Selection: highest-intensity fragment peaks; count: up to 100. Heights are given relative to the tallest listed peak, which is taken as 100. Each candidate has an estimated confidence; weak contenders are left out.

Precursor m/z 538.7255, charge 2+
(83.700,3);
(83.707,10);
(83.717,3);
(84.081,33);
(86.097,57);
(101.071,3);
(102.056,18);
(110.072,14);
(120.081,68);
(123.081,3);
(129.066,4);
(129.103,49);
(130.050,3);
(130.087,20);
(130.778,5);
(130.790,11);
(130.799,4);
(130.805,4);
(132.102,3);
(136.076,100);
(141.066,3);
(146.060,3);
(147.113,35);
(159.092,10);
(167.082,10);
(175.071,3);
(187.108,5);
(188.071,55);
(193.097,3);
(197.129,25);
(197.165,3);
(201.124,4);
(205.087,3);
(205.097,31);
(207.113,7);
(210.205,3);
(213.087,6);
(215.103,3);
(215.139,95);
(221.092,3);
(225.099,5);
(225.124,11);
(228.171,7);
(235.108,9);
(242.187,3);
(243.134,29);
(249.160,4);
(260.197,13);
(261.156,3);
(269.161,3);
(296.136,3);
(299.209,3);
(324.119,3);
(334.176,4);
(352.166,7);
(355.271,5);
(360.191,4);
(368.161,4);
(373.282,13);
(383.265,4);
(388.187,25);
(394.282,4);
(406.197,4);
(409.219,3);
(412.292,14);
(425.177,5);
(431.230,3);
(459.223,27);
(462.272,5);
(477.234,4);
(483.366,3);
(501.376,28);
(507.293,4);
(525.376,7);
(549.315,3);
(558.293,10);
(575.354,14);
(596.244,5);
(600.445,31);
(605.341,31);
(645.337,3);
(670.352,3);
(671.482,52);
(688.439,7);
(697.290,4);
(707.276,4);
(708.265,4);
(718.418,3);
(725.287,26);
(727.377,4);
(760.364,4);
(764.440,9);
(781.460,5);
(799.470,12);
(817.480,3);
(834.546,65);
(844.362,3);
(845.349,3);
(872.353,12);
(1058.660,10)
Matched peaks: 205.097 y1 +W, 352.166 y2 +F, 225.099 b2 +HS, 296.136 b3 +A, 425.177 b4 +E, 596.244 b6 +GN, 725.287 b7 +E, 872.353 b8 +F, 707.276 b7-18, 708.265 b7-17, 697.290 a7, 844.362 a8, 102.056 E immonium, 110.072 H immonium, 120.081 F immonium, 159.092 W immonium
Likeliest peptide: HSAEGNEFW
Confidence in the match: very likely, 90%
PTMs: none
Calculated monoisotopic mass: 1075.4359 Da
Share of listed intensity explained: 16%
Cleavages seen: 6 of 8
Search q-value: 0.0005
Protein match: Calpain-1 catalytic subunit (CAPN1, P07384)
Residues: 179-187
Protein's organism: Homo sapiens
Neutral mass: 1075.436 Da
Order taken from the database: H1-S2, G5-N6

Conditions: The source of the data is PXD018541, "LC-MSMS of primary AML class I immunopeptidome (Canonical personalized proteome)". The biological source of the sample is Homo sapiens. Sample details: material: leukemic blasts; clinical group: acute myeloid leukemia; extract: MHC class I peptides. Enzyme field: none; sample not digested. Note that the instrument was Q Exactive HF.